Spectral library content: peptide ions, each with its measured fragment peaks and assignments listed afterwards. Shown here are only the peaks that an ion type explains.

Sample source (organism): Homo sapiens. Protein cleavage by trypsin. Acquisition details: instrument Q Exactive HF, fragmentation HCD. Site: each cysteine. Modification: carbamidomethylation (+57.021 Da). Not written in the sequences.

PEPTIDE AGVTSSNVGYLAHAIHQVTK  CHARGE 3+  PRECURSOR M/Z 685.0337
147.113:0.33 y1
200.139:0.17 a3
228.134:0.40 b3
248.161:0.25 y2
311.172:0.27 b4-18
329.183:0.30 b4
347.228:0.16 y3
612.344:0.32 y5
669.372:0.58 y12^2
718.906:0.19 y13^2
796.470:0.42 y7
819.443:0.41 y15^2
862.955:0.64 y16^2
913.477:1.00 y17^2
933.532:0.47 y8
1004.550:0.85 y9
1117.656:0.29 y10
1337.744:0.39 y12
Confidence in the match: 99%

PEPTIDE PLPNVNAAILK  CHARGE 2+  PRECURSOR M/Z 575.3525
84.081:0.23 Imm-K-17
86.097:1.00 Imm-L/I
87.056:0.06 Imm-N
129.102:0.32 y1-18
130.086:0.15 y1-17
147.112:0.25 y1
183.149:0.44 a2
211.143:0.15 b2
260.197:0.10 y2
311.171:0.04 PNV internal
470.285:0.21 y9^2
567.288:0.06 PNVNAA internal
629.397:0.05 y6
842.509:0.08 y8
939.560:0.25 y9
Confidence in the match: 99%